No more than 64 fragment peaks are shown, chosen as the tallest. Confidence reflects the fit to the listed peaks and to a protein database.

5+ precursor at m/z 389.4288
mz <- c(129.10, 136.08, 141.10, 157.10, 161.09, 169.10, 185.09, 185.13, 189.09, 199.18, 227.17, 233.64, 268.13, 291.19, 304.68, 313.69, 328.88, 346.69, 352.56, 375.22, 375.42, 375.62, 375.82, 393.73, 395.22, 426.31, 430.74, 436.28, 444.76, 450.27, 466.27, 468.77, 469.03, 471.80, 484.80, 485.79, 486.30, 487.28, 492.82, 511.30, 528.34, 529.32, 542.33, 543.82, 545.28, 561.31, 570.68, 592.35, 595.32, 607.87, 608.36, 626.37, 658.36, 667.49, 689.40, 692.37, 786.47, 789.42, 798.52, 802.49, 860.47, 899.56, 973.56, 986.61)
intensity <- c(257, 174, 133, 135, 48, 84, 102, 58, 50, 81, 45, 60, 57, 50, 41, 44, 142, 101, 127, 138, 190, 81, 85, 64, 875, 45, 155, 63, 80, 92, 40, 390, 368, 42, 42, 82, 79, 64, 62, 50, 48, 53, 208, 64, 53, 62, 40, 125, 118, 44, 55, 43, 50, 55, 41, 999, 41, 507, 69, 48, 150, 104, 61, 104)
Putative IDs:
- APSTMKIKIIAPPERKY (prob. 0.99)
PTMs: none
Formula: C89H151N23O23S
Calculated mass: 1942.1074 Da
Precursor error: +0.1 ppm
Intensity explained: 66%
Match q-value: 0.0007
Precursor neutral mass: 1942.108 Da
Residues the ladder does not order: S3-I7, R15-Y17
What each peak is: 466.27 [y3], 233.64 [y3^2+], 595.32 [y4], 692.37 [y5], 346.69 [y5^2+], 789.42 [y6], 395.22 [y6^2+], 860.47 [y7], 430.74 [y7^2+], 487.28 [y8^2+], 543.82 [y9^2+], 607.87 [y10^2+], 592.35 [y15^3+], 375.22 [y16^5+], 169.10 [b2], 485.79 [b9^2+], 542.33 [b10^2+], 450.27 [b13^3+], 141.10 [a2], 157.10 [internal PS-CO], 161.09 [internal ST-CO], 185.09 [internal PS], 185.13 [internal IA], 189.09 [internal ST], 199.18 [internal II-CO], 227.17 [internal II], 426.31 [internal KIIA], 511.30 [internal PERK], 545.28 [internal PSTMK], 658.36 [internal PSTMKI], 136.08 [imm(Y)], 375.42 [y16^5+ M+1], 375.62 [y16^5+ M+2], 375.82 [y16^5+ M+3]

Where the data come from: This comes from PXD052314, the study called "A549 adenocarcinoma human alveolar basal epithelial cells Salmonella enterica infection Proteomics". The study covers Escherichia coli and Homo sapiens. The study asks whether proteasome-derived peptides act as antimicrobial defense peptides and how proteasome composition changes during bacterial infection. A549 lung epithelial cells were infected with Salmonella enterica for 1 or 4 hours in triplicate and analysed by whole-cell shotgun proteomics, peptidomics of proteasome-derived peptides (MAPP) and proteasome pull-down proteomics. Sample conditions: strain: A549; material: cells. Enzyme field: none; sample not digested. The instrument in this experiment was Orbitrap Exploris 480; ions were fragmented by HCD.